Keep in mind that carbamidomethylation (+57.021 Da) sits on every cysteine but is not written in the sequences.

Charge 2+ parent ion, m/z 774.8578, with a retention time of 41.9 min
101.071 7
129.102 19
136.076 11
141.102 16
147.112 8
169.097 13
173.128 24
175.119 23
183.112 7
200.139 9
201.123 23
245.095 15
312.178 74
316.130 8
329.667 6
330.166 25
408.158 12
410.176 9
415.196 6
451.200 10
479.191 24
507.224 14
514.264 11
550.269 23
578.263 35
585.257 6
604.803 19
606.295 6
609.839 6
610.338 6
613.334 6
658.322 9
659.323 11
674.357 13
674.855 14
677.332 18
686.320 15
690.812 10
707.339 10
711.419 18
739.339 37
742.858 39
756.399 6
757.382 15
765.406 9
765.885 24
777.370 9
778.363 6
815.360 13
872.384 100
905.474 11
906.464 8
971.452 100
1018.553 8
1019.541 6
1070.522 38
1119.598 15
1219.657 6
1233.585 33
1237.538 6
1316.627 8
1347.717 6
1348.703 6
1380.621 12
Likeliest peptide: APM[Oxidation]YVVGETTGDHR, probability 99%
Mods: oxidation on M3; Formula: C65H101N19O23S; Mass error: -1.8 ppm; Matched intensity: 68%; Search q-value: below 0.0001; Neutral mass: 1547.701 Da
Annotation: 971.452 y9, 872.384 y8, 312.178 y2, 742.858 prec-CH4SO 2+, 1070.522 y10, 739.339 y13 2+, 578.263 b5, 1233.585 y11, 479.191 b4, 175.119 y1, 550.269 a5, 677.332 b6, 141.102 a2, 686.320 y6, 245.095 internal PM[Oxidation], 507.224 internal PM[Oxidation]YV, 169.097 b2, 815.360 y7, 408.158 internal PM[Oxidation]Y, 1380.621 y12, 136.076 immonium Y, 514.264 b5-CH4SO, 659.323 b6-H2O, 707.339 y13-CH4SO 2+, 451.200 a4, 690.812 y12 2+, 410.176 y3-NH3, 316.130 b3, 1316.627 y12-CH4SO, 1237.538 b12, 613.334 b6-CH4SO, 415.196 b4-CH4SO, 606.295 internal PM[Oxidation]YVV

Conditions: Proteins were subjected to digestion with trypsin. For these measurements the instrument was Orbitrap Exploris 480 and fragmentation was done by HCD.